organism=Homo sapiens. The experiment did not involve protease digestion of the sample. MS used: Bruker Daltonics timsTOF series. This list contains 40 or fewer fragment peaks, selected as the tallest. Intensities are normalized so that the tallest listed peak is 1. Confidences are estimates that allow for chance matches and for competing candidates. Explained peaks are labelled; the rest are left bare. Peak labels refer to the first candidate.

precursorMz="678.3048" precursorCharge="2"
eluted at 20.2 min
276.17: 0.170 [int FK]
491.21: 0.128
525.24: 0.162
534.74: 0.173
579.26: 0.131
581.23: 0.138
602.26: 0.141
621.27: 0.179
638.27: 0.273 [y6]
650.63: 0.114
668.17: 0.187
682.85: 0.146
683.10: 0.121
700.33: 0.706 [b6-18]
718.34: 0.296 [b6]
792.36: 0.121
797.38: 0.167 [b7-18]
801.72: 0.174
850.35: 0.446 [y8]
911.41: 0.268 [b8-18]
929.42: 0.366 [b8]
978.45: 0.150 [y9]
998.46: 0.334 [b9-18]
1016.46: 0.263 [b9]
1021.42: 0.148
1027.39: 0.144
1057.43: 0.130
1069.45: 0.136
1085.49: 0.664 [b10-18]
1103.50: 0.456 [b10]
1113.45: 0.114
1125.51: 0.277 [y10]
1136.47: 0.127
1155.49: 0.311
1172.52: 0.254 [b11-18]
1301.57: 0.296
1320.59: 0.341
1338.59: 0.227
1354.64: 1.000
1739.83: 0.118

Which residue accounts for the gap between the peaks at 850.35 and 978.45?
The step is 128.10; lysine (K) has residue mass 128.09 and matches it.

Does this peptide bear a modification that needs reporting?
No modification to report.

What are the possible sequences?
ETFKPDPNSSSF [99%]

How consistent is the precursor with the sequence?
By calculation the m/z is 678.3093, which means an error of -6.7 ppm.

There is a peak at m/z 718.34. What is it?
The peak at m/z 718.34 is the ion b6, which here means the first 6 residues (ETFKPD), charge 1+.

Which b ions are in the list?
b6, b8, b9 and b10.